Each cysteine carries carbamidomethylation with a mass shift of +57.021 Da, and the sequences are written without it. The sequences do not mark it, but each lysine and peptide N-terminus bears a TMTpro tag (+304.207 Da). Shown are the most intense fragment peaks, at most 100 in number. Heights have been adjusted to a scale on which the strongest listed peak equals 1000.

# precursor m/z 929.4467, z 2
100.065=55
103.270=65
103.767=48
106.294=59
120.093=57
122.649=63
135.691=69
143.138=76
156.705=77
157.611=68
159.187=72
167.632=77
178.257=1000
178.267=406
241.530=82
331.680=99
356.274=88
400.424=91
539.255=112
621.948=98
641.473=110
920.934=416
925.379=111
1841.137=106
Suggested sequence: AQSEGRPCEYNSR
Estimated probability: 60%
Could also be: none found
Neutral mass: 1856.879 Da
Peak annotations:
ion	m/z
y4	539.255
prec-NH3^2	920.934
y7	925.379

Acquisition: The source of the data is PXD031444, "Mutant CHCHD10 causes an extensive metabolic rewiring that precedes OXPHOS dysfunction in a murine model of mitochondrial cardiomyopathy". Derived from Mus musculus. Sample conditions: material: heart. The proteins were cleaved with trypsin. Precursors were fragmented using HCD; instrument: Orbitrap Fusion Lumos.